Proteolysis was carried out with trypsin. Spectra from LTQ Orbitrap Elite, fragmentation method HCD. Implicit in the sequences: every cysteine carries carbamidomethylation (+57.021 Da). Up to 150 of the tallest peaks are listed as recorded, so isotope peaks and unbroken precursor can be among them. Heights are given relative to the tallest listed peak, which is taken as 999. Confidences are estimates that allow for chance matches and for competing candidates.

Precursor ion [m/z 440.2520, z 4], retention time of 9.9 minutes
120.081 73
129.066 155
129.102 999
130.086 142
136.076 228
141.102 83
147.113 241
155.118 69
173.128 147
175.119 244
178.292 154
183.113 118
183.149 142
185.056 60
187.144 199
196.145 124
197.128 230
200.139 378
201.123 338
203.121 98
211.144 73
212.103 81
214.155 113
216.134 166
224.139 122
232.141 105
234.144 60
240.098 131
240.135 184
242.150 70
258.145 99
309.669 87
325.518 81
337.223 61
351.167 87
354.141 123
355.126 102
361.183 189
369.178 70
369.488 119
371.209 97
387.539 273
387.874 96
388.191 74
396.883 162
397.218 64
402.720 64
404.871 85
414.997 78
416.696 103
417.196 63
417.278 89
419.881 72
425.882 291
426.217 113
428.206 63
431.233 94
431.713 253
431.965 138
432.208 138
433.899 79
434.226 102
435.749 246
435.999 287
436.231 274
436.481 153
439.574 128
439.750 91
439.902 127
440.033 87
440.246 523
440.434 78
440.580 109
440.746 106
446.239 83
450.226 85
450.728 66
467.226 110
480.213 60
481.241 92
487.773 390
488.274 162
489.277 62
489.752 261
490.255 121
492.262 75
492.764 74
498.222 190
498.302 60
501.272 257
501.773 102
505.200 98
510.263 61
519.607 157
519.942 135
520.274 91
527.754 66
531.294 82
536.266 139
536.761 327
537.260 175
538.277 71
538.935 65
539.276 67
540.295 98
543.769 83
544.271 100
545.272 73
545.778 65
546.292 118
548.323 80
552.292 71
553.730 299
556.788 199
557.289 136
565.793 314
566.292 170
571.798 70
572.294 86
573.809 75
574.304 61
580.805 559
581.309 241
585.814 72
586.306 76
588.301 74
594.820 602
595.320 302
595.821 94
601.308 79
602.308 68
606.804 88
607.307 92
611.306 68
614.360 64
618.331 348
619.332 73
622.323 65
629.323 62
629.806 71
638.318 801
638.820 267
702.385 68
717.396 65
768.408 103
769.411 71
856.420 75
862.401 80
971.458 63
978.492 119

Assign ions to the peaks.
{"175.12": "y1", "214.16": "a2", "224.14": "b2-H2O", "242.15": "b2", "309.67": "y5++", "337.22": "b3-H2O", "396.88": "y11+++", "397.22": "y11+++ isotope", "402.72": "y7++", "435.75": "precursor-H2O++++", "436.00": "precursor-NH3++++", "446.24": "y8++", "481.24": "y9-NH3++", "489.75": "y9++", "490.26": "y9++ isotope", "531.29": "y4", "546.29": "y10++", "585.81": "y11-H2O++", "586.31": "y11-NH3++", "594.82": "y11++", "595.32": "y11++ isotope", "595.82": "y11++ 2nd isotope", "601.31": "y5-NH3", "618.33": "y5", "619.33": "y5 isotope", "702.39": "y13++", "717.40": "y6", "978.49": "y9"}

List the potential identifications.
{"QLISKPLSSSVSNNKR": "99%"}

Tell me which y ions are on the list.
y1, y4, y5, y6, y7, y8, y9, y10, y11 and y13.

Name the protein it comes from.
YTH domain-containing protein 1 (Ythdc1, E9Q5K9), residues 68 to 83.

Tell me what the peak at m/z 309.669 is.
m/z 309.669 is due to y5++, that is, the last 5 residues (SNNKR), charge 2+.

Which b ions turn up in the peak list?
b2.